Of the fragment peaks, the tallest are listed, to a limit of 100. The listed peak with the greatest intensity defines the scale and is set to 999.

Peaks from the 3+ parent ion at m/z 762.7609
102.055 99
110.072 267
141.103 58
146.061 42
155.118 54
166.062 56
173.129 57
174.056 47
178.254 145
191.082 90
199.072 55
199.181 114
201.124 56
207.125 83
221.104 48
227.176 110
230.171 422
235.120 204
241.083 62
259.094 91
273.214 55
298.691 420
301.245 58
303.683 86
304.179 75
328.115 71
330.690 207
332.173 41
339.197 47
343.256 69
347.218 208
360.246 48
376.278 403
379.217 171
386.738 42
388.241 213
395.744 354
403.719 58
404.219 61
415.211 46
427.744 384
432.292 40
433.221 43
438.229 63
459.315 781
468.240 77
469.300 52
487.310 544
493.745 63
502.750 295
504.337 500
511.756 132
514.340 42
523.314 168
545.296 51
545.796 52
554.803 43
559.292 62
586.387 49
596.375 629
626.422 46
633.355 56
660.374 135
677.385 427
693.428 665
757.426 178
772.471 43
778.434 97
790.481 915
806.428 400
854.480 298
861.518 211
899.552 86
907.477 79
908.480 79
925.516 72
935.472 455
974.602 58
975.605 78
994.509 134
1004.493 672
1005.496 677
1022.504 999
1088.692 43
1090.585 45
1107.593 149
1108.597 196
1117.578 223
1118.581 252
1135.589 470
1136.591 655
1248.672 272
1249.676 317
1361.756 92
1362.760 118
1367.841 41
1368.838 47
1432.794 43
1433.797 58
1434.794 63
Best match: [TMT6plex]-GTVW[Trp->Kynurenin]EESIILAPPHM[Oxidation]K[TMT6plex]
Certainty: probable, 90%
Runners-up: none
PTMs: a TMT 6/10/11-plex tag on the N-terminus, oxidation to kynurenine on W4, oxidation on M15 and a TMT 6/10/11-plex tag on K16
Chemical formula: C98[13C]8H170N22[15N]2O29S
Intensity explained: 83%
Protein: DEAD/DEAH box helicase domain protein (Dhaf_3073, B8G035)
Location: 148-163
Organism: Desulfitobacterium hafniense
Precursor neutral mass: 2285.261 Da
Stretches of unproven order: G1-T2
What each peak is: 376.28 = y1, 523.31 = y2, 660.37 = y3, 330.69 = y3²⁺, 757.43 = y4, 379.22 = y4²⁺, 854.48 = y5, 427.74 = y5²⁺, 925.52 = y6, 388.24 = b2, 487.31 = b3, 677.39 = b4, 806.43 = b5, 935.47 = b6, 1022.50 = b7, 1135.59 = b8, 1248.67 = b9, 1361.76 = b10, 1432.79 = b11, 596.38 = y3-CH4SO, 298.69 = y3-CH4SO²⁺, 693.43 = y4-CH4SO, 347.22 = y4-CH4SO²⁺, 790.48 = y5-CH4SO, 395.74 = y5-CH4SO²⁺, 861.52 = y6-CH4SO, 974.60 = y7-CH4SO, 469.30 = b3-H2O, 1004.49 = b7-H2O, 1117.58 = b8-H2O, 360.25 = a2, 459.32 = a3, 778.43 = a5, 907.48 = a6, 994.51 = a7, 1107.59 = a8, 173.13 = int(TV-CO), 199.18 = int(II-CO), 201.12 = int(TV), 207.13 = int(PH-CO), 227.18 = int(II), 235.12 = int(PH), 241.08 = int(EE-H2O), 259.09 = int(EE), 332.17 = int(PPH), 102.06 = immonium E, 110.07 = immonium H, 230.17 = whole tag, 908.48 = a6 M+1, 1005.50 = b7-H2O M+1, 1108.60 = a8 M+1, 1118.58 = b8-H2O M+1, 1136.59 = b8 M+1, 1249.68 = b9 M+1, 1362.76 = b10 M+1, 1433.80 = b11 M+1, 1434.79 = b11 M+2

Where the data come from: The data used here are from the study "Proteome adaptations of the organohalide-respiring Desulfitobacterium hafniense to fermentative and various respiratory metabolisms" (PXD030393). Origin (species): Desulfitobacterium hafniense DCB-2. Experimental condition: strain: DCB-2; material: cells; extract: OFF-Gel peptide fraction; fraction: 05. Cleavage enzyme: trypsin. Tandem mass spectra were obtained on Orbitrap Fusion Lumos by means of HCD fragmentation.